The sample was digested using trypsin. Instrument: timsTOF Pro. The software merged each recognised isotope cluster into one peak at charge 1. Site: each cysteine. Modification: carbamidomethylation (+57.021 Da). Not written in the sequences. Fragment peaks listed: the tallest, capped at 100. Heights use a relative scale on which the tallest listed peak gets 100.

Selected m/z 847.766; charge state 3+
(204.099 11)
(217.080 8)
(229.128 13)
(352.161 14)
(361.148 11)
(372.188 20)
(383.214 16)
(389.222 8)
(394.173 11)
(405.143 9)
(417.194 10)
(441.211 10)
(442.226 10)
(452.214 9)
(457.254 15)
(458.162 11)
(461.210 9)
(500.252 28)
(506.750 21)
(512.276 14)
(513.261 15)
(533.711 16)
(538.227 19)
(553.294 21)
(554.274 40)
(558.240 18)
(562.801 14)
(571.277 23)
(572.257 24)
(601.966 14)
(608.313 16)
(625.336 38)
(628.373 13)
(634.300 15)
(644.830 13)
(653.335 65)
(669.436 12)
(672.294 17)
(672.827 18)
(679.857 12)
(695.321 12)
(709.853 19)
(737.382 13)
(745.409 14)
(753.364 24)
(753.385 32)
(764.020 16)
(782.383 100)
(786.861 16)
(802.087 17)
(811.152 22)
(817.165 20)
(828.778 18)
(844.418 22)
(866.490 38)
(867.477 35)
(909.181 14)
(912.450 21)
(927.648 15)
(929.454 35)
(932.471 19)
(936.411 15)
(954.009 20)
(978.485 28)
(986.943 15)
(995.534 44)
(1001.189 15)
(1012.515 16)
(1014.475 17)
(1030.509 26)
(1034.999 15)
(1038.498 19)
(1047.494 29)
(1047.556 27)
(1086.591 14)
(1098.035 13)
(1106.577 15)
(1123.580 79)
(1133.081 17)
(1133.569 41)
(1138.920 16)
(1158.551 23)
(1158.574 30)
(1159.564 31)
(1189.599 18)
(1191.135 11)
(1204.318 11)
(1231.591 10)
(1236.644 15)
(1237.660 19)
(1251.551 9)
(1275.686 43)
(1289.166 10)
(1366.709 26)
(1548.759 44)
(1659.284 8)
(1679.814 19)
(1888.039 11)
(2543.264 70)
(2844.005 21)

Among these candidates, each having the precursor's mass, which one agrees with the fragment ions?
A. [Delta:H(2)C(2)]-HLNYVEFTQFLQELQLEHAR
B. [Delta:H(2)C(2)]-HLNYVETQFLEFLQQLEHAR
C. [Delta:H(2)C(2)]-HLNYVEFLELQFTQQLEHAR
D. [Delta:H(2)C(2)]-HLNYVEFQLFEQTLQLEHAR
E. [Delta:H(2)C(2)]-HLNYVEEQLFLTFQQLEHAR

[Delta:H(2)C(2)]-HLNYVEFTQFLQELQLEHAR, option A. Totals of matched b and y ions: 14 for A, 9 for B, 8 for C, 9 for D and 7 for E.

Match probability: 0.85
Peak annotations:
383.214: y3
625.336: y5
866.490: y7
995.534: y8
1123.580: y9
1133.081: y18++
1189.599: y19++
554.274: b4
653.335: b5
782.383: b6
929.454: b7
1030.509: b8
1158.551: b9
709.853: b11++
229.128: y2-NH3
608.313: y5-NH3
978.485: y8-NH3
1106.577: y9-NH3
553.294: y9-H2O++
1366.709: y11-NH3
506.750: b8-H2O++
571.277: b9-NH3++
1159.564: b9 isotope